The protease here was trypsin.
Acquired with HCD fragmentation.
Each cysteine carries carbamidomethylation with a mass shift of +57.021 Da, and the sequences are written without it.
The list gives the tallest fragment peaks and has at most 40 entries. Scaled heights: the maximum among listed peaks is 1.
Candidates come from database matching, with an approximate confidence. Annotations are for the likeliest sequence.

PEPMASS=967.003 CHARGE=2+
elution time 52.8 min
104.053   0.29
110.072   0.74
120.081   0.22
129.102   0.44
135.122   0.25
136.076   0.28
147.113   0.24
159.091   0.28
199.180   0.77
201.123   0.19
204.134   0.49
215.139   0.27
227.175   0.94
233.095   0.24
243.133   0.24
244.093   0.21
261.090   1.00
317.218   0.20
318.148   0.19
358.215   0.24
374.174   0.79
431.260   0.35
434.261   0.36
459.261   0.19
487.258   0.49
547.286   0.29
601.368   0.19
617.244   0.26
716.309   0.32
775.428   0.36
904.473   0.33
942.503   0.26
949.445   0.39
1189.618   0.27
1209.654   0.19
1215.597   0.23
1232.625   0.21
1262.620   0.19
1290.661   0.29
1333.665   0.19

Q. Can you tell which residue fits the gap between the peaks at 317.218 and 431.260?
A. The step is 114.042; asparagine (N) has residue mass 114.043 and matches it.

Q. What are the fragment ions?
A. y1 at 147.113 | y2 at 204.134 | y3 at 317.218 | y4 at 431.260 | y6 at 601.368 | y8 at 775.428 | y9 at 904.473 | y13 at 1232.625 | y14 at 1333.665 | b2 at 227.175 | b3 at 358.215 | b4 at 487.258 | y1-H2O at 129.102 | y13-NH3 at 1215.597 | a2 at 199.180 | a4 at 459.261 | internal-IME at 374.174 | immonium M at 104.053

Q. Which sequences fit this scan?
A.
1. LIMELTGGGR(+0.98)ESSGLNLGK | very likely

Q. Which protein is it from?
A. Myozenin-1 (Myoz1, Q9JK37), residues 18 to 36.

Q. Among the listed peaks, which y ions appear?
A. y1, y2, y3, y4, y6, y8, y9, y13 and y14.